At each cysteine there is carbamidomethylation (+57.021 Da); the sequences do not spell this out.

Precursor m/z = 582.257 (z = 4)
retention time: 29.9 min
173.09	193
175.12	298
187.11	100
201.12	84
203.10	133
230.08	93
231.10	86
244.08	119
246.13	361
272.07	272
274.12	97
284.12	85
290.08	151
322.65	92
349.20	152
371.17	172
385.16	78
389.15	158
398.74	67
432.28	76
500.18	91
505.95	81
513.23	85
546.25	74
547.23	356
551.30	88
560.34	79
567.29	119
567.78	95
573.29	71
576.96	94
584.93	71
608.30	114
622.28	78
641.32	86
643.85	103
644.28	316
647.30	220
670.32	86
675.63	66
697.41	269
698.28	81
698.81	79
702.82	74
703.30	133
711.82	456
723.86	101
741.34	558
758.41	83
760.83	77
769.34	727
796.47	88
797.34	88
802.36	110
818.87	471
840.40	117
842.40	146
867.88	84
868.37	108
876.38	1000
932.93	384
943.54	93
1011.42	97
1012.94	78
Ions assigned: y1 +R = 175.12; y4 +PCD = 547.23; y4++ = 274.12; y5 +P = 644.28; y5++ = 322.65; y6 +P = 741.34; y6++ = 371.17; y7 +V = 840.40; y9++ +HR = 567.29; y10++ +C = 647.30; y11++ +E = 711.82; y12++ +D = 769.34; y12+++ = 513.23; y13++ +V = 818.87; y13+++ = 546.25; y14++ +D = 876.38; y15++ +L = 932.93; y15+++ = 622.28; y16++ +C = 1012.94; y16+++ = 675.63; b2 +AT = 173.09; y11-H2O++ = 702.82; y12-NH3++ = 760.83; b3-H2O = 284.12; int. TE-CO = 203.10; int. TE = 231.10; int. EC-H2O = 272.07; int. EC = 290.08; int. CLD = 389.15
Assignment: ATECLDVDECHRVPPPCDR
Chance of being right: 99%
Mods: only the fixed ones; Chemical formula: C93H148N30O34S3; Share of listed intensity explained: 65%; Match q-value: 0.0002; Order not fixed by the main ion series: A1-T2, H11-R12, P16-D18

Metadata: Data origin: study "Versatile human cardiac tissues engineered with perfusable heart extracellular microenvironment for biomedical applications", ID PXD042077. Derived from Sus scrofa domesticus. Digest: trypsin. Instrument and fragmentation method: Q Exactive HF, HCD.